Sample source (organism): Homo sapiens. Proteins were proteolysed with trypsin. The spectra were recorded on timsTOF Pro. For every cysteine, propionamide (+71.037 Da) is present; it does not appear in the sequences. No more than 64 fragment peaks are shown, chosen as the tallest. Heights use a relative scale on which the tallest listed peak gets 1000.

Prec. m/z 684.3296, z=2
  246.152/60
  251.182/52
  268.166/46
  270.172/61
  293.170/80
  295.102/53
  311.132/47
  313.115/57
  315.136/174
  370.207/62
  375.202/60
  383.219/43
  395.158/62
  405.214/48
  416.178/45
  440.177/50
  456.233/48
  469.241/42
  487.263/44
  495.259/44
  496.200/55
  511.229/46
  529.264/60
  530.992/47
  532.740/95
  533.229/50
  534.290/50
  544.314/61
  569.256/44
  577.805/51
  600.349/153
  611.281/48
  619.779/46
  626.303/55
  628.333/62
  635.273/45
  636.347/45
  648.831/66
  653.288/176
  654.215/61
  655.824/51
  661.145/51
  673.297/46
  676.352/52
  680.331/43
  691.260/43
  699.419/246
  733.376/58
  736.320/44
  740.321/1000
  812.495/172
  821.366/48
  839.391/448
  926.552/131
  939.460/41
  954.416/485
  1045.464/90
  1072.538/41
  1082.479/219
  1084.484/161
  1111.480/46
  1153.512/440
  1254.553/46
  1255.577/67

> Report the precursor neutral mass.
That works out to 1366.645 Da: (m/z − 1.00728) × 2.

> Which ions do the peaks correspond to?
y(2) (246.152) | y(3) (375.202) | y(5) (653.288) | y(6) (740.321) | y(7) (839.391) | y(8) (954.416) | y(9) (1082.479) | y(10) (1153.512) | y(11) (1254.553) | b(5) (529.264) | b(6) (628.333) | y(5)-H2O (635.273) | y(7)-H2O (821.366) | y(9)-H2O 2+ (532.740) | y(9)-NH3 2+ (533.229) | b(3)-H2O (268.166) | internal TAQD (416.178)

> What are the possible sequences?
LTAQDVSYDEAR
Confidence in the match: 99%

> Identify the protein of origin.
Spectrin beta chain, non-erythrocytic 2 (SPTBN2, O15020), residues 1299 to 1310.

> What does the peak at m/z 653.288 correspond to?
Ion: y(5). m/z: 653.288. Corresponds to the last 5 residues (YDEAR), charge 1+.

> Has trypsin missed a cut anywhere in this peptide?
No missed sites.